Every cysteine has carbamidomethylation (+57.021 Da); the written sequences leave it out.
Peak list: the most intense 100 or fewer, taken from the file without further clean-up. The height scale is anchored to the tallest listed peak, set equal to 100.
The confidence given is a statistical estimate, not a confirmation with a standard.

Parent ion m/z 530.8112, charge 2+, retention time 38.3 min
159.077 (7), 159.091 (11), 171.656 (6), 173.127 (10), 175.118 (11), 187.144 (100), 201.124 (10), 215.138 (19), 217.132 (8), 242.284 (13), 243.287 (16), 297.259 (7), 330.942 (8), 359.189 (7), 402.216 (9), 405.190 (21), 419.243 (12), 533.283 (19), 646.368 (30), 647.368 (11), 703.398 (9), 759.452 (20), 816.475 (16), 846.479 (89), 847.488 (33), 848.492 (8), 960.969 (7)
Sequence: TLSILNPFR
Confidence: high
Mods: none | Molecular formula: C49H81N13O13 | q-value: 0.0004 | Precursor neutral mass: 1059.608 Da | Order taken from the database: T1-L2, P7-F8
Labelled peaks: 187.144 [a2]; 846.479 [y7]; 847.488 [y7+i]; 646.368 [y5]; 759.452 [y6]; 215.138 [b2]; 533.283 [y4]; 419.243 [y3]; 175.118 [y1]; 647.368 [y5+i]; 173.127 [LS-CO internal]; 201.124 [LS internal]; 402.216 [y3-NH3]; 848.492 [y7+2i]

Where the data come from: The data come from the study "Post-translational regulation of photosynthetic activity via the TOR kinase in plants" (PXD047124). Organism of origin: Nicotiana benthamiana. Sample details: material: leaf; treatment: biotin labelling; time: 30 min; extract: streptavidin enrichment of biotinylated proteins. Proteins were cut into peptides with trypsin. Recorded with HCD fragmentation (instrument: Q Exactive).